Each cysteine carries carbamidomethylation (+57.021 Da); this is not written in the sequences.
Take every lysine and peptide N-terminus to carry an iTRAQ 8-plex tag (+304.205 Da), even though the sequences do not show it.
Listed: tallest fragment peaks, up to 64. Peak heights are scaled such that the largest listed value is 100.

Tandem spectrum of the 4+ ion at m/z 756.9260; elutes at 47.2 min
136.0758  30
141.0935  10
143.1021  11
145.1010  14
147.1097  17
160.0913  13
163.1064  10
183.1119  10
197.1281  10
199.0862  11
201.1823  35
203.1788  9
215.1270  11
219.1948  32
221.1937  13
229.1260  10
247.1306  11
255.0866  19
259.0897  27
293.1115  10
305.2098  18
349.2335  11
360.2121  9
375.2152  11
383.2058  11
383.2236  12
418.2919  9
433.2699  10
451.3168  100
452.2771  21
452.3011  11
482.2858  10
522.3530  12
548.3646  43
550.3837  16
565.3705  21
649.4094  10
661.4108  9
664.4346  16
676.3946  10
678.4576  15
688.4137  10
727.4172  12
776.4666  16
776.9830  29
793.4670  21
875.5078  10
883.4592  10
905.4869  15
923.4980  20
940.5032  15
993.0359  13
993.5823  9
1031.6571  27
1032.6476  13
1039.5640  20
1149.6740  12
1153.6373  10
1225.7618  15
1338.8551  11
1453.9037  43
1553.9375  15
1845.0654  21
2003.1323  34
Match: FLLDKLDVYESAVGDSNVK
Assignment confidence: 0.99
Mods: only the fixed ones
Calculated monoisotopic mass: 3023.6947 Da
Error: -6.6 ppm
Cleavages seen: 14 of 18
Residues whose order the peaks leave open: Y9-E10, S11-A12, G14-S16
Interpreted peaks:
* 136.0758 = imm. Y
* 305.2098 = intact tag
* 451.3168 = y1
* 452.2771 = b1
* 550.3837 = y2
* 565.3705 = b2
* 661.4108 = b6-NH3++
* 664.4346 = y3
* 678.4576 = b3
* 776.9830 = b8++
* 793.4670 = b4
* 905.4869 = y6-H2O
* 923.4980 = y6
* 1225.7618 = b5
* 1338.8551 = b6
* 1453.9037 = b7
* 1845.0654 = b10
* 2003.1323 = b12

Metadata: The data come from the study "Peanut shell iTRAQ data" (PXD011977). The material is from Arachis hypogaea. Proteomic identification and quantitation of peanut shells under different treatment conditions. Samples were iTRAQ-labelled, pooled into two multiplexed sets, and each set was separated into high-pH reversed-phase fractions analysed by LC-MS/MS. Sample conditions: run type: fraction series; material: shell; extract: high-pH reversed-phase peptide fraction; itraq channels: mixed treatment conditions. The protein sample was treated with trypsin for digestion. Instrument of acquisition: TripleTOF 5600.